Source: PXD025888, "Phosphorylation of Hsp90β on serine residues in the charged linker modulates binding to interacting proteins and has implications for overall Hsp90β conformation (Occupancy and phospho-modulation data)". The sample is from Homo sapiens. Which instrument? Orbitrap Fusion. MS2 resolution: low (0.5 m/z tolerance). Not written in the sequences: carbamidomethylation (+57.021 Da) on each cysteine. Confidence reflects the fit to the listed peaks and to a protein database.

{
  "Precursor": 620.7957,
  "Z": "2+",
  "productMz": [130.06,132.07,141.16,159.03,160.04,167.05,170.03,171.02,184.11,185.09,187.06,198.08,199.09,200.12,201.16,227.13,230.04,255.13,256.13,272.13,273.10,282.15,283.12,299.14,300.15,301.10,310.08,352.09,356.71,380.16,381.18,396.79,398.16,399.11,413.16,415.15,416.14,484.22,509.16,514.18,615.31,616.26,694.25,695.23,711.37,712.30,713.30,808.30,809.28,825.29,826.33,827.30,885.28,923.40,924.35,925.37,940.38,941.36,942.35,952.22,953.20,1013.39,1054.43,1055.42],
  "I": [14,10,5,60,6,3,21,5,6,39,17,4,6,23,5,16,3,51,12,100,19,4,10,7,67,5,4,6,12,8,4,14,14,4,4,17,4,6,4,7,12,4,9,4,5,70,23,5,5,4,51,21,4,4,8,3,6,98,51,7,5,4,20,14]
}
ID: WIDNPTVDDR[+10.0083]
Conf.: near certain, 99%
Chemical formula: C47[13C]6H79N11[15N]4O19
Calculated monoisotopic mass: 1239.5759 Da
Error: +0.7 ppm
Share of listed intensity explained: 61%
Backbone bonds with an ion: 7 of 9
Order not fixed by the main ion series: V7-D9
Peak annotations: a2 272.13, y8 941.36, y6 712.30, y2 or b2 300.15, y7 826.33, y8 M+1 942.35, y1 185.09, y6 M+1 713.30, y7 M+1 827.30, y9 1054.43, y3 or b3 415.15, y3-NH3 or b3-NH3 398.16, y9 M+1 1055.42, y6^2 356.71, y5 615.31, y2-NH3 or b2-NH3 283.12, y6-H2O 694.25, y4 514.18, y5 M+1 616.26, y1-H2O 167.05